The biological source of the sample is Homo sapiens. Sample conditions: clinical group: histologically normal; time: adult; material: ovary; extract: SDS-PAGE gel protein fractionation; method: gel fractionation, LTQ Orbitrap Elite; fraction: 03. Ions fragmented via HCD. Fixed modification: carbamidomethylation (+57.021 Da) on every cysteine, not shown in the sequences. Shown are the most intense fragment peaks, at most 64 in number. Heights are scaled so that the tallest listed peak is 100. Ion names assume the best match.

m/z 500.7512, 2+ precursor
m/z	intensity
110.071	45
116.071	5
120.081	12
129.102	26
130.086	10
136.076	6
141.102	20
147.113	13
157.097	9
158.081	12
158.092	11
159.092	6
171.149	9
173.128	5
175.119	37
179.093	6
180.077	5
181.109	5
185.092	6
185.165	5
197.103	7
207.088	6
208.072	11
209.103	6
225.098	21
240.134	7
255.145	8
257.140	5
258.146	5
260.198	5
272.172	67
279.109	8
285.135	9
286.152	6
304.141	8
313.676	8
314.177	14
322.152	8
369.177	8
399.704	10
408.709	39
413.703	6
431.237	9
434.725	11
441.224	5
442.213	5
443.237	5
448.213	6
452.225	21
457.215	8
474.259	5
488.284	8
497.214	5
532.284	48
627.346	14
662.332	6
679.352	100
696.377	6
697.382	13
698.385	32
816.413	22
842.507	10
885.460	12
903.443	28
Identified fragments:
ion	m/z
y_5	679.352
y_4	532.284
imm. H	110.071
y_6^2	408.709
y_1	175.119
y_7	903.443
y_6	816.413
y_7^2	452.225
int(SH)	225.098
imm. F	120.081
y_1-17	158.092
y_6-18^2	399.704
int(HF)	285.135
a_2	157.097
y_3	431.237
b_3-18	304.141
b_3	322.152
int(SH-28)	197.103
b_2	185.092
int(SH-18)	207.088
y_5-17	662.332
y_2-17	286.152
int(HF-28)	257.140
Likeliest peptide: PSHFTQQR
Certainty: 0.99
Other candidates: none
Mods: none | Calculated monoisotopic mass: 999.4886 Da | Backbone bonds with an ion: 6 of 7 | Source protein: E3 ubiquitin-protein ligase HUWE1 (HUWE1, Q7Z6Z7) | Residues: 3348-3355 | Organism: Homo sapiens | Measured neutral mass: 999.488 Da